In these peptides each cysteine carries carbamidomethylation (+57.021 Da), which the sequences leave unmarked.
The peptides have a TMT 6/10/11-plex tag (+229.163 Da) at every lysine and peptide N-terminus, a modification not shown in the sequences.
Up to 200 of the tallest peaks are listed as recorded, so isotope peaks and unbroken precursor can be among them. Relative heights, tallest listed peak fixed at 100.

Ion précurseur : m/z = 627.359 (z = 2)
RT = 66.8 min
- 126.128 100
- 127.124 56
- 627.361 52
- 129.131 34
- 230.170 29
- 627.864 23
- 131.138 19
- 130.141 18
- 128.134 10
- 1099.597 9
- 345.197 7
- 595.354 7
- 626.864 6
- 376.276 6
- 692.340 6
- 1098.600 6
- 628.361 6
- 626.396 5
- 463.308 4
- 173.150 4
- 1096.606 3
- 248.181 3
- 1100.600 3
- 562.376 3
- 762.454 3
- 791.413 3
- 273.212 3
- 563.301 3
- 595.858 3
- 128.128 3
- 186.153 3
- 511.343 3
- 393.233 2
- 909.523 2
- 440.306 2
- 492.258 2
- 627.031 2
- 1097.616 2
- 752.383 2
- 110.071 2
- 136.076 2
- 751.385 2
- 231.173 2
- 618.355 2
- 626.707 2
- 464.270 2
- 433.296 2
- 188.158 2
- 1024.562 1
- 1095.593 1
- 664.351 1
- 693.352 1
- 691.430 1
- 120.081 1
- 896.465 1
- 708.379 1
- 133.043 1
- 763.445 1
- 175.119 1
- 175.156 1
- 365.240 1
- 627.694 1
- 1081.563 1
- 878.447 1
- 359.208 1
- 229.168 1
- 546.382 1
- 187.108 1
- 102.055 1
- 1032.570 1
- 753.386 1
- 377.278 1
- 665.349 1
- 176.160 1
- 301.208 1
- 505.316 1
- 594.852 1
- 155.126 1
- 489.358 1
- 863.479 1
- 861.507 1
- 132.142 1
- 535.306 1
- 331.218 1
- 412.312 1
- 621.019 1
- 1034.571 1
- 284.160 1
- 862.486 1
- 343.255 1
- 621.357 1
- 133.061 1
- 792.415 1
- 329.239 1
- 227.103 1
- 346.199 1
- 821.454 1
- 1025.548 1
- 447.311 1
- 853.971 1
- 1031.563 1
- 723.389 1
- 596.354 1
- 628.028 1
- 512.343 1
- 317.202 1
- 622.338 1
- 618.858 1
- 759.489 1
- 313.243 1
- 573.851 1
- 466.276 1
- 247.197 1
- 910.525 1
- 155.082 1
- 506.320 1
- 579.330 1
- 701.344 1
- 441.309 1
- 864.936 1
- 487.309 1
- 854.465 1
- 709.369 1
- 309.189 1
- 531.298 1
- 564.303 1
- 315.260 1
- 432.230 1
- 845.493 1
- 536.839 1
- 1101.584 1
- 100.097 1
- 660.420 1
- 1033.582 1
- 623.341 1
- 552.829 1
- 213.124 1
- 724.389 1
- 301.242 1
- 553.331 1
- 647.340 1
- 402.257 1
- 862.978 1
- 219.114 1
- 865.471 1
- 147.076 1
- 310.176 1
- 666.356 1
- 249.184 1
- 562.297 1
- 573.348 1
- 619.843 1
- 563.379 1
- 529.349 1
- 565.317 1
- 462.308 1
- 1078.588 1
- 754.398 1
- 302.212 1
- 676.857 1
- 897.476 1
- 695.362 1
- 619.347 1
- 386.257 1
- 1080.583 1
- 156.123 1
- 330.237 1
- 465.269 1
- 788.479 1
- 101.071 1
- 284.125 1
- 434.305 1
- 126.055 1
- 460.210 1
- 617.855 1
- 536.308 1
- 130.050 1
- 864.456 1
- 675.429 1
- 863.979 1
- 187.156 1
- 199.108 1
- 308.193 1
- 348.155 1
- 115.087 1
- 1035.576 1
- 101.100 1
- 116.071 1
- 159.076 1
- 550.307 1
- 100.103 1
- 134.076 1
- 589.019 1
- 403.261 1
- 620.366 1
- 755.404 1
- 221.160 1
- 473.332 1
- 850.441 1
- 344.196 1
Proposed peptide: DFAEVSK
Match confidence: confident
Close rivals: nothing close
PTMs: only the fixed ones
Backbone bonds with an ion: 6 of 6
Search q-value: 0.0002
Protein match: Albumin (ALB, P35747)
Location: 250-256
Specificity: one end was not made by the enzyme
Order taken from the database: none
Fragment matches:
  102.055 imm(E)
  120.081 imm(F)
  126.128 tag reporter
  127.124 tag reporter
  128.128 tag reporter
  128.134 tag reporter
  129.131 tag reporter
  130.141 tag reporter
  131.138 tag reporter
  132.142 tag reporter M+1
  230.170 intact tag
  231.173 intact tag M+1
  317.202 a(1)
  345.197 b(1)
  346.199 b(1) M+1
  348.155 FAE internal
  376.276 y(1)
  377.278 y(1) M+1
  463.308 y(2)
  464.270 a(2)
  465.269 a(2) M+1
  535.306 a(3)
  536.308 a(3) M+1
  562.376 y(3)
  563.301 b(3)
  563.379 y(3) M+1
  564.303 b(3) M+1
  618.355 parent-H2O 2+
  618.858 parent-H2O 2+ M+1
  627.361 parent 2+
  627.864 parent 2+ M+1
  628.361 parent 2+ M+2
  664.351 a(4)
  665.349 a(4) M+1
  666.356 a(4) M+2
  692.340 b(4)
  762.454 y(5)
  791.413 b(5)
  792.415 b(5) M+1
  878.447 b(6)
  909.523 y(6)
  910.525 y(6) M+1

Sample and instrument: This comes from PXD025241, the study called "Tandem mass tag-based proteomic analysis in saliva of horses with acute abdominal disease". Source species: Equus caballus. Cleaved with trypsin. Which instrument? Q Exactive Plus.